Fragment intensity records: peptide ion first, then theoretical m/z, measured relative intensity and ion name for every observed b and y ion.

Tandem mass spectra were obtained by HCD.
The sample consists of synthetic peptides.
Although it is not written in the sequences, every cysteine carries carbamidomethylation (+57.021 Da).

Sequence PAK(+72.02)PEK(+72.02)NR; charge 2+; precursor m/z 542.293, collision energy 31
169.097 / 15 b2
175.119 / 16 y1
289.162 / 2 y2
358.190 / 7 y5++
369.213 / 41 b3
455.237 / 1 b7++
458.248 / 18 y6++
466.266 / 1 b4
489.278 / 4 y3
618.321 / 3 y4
715.373 / 100 y5
795.425 / 3 b6
909.468 / 1 b7
915.489 / 16 y6
986.527 / 14 y7

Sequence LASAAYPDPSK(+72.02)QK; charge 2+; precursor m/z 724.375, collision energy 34
147.113 / 6 y1
185.128 / 16 b2
272.160 / 10 b3
275.171 / 6 y2
343.198 / 9 b4
414.235 / 8 b5
436.230 / 8 y7++
475.287 / 8 y3
517.761 / 8 y8++
562.320 / 6 y4
577.298 / 2 b6
659.372 / 100 y5
774.399 / 7 y6
871.452 / 88 y7
1034.515 / 32 y8
1105.552 / 13 y9
1176.589 / 4 y10
1263.622 / 5 y11

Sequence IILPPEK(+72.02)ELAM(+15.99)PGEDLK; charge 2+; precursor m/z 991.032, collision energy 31
147.113 / 26 y1
227.175 / 100 b2
260.197 / 27 y2
340.259 / 5 b3
375.224 / 10 y3
504.266 / 1 y4
658.341 / 35 y6
663.408 / 3 b6
724.353 / 15 y12++
739.402 / 1 b13++
772.879 / 2 y13++
805.376 / 4 y7
821.406 / 39 y14++
861.437 / 2 b15++
863.524 / 1 b7
876.413 / 21 y8
877.948 / 5 y15++
934.490 / 1 y16++
989.497 / 5 y9
1118.540 / 7 y10
1318.656 / 5 y11
1323.723 / 2 b11
1544.751 / 5 y13
1641.804 / 1 y14

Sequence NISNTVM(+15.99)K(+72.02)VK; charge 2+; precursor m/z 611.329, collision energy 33
147.113 / 19 y1
228.134 / 39 b2
246.181 / 5 y2
315.166 / 10 b3
429.209 / 1 b4
446.297 / 16 y3
530.257 / 1 b5
593.333 / 27 y4
629.325 / 1 b6
692.401 / 16 y5
793.449 / 16 y6
907.492 / 25 y7
994.524 / 100 y8
1107.608 / 1 y9

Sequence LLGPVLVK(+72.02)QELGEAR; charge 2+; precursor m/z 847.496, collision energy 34
175.119 / 19 y1
227.175 / 10 b2
246.156 / 23 y2
284.197 / 6 b3
375.199 / 5 y3
432.220 / 21 y4
480.318 / 18 b5
501.764 / 4 y8++
545.304 / 14 y5
593.402 / 5 b6
674.347 / 16 y6
705.901 / 6 y12++
802.405 / 51 y7
1002.521 / 100 y8
1101.590 / 94 y9
1214.674 / 76 y10
1313.742 / 11 y11
1410.795 / 13 y12
1467.817 / 33 y13

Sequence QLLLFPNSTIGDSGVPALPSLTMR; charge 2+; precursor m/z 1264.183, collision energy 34
175.119 / 27 y1
242.150 / 57 b2
355.234 / 100 b3
468.318 / 16 b4
704.376 / 74 y6
888.497 / 6 y8
985.550 / 98 y9
1141.640 / 18 y11
1228.672 / 61 y12
1400.720 / 49 y14
1513.804 / 21 y15
1912.980 / 65 y19